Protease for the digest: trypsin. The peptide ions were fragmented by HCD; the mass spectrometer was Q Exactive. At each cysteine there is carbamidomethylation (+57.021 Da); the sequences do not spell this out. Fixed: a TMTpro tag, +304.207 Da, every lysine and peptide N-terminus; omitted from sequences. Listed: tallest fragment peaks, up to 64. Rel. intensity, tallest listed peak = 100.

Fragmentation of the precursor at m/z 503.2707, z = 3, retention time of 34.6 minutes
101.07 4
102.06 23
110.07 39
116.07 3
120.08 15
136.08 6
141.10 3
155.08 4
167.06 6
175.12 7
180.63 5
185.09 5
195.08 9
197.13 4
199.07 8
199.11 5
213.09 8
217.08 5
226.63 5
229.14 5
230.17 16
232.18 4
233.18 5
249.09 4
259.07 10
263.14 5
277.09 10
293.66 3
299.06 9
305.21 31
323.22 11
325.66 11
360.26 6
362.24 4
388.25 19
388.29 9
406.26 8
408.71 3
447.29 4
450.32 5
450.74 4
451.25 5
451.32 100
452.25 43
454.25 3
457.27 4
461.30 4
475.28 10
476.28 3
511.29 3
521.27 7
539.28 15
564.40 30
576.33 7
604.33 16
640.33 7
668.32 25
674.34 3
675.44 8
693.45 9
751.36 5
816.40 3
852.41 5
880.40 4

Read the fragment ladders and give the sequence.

For the precursor at m/z 503.2707 in charge state 3+, the neutral mass is 1506.790 Da.

y series, C-terminal residue first, counted from water plus a proton (19.018):
y1 451.32: +432.30 = K(+304.21)
y2 564.40: +113.08 = L/I
y3 693.45: +129.05 = E
The gap from the last y ion to the whole peptide (MH+) is 814.35, which corresponds to an unresolved gap

The b ladder begins at 1.007 (a proton) and is read from the N-terminus:
b1 452.25: +451.24 = M(+15.99) with the terminal +304.21
b2 539.28: +87.03 = S
b3 668.32: +129.04 = E

Across the two ladders, b 668.32 to the complement of y 693.45: 147.03 = M(+15.99)

Answer: the peptide is M(ox)SEM(ox)ELK, with calculated mass 1506.792 Da. Telling L from I takes more than these masses.

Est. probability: 99%
Interpreted peaks: 102.06 -> imm E, 305.21 -> whole tag, 451.32 -> y1, 452.25 -> b1, 475.28 -> b2-CH4SO, 511.29 -> a2, 521.27 -> b2-H2O, 539.28 -> b2, 564.40 -> y2, 604.33 -> b3-CH4SO, 640.33 -> a3, 668.32 -> b3, 675.44 -> y3-H2O, 693.45 -> y3, 751.36 -> b4-CH4SO, 880.40 -> b5-CH4SO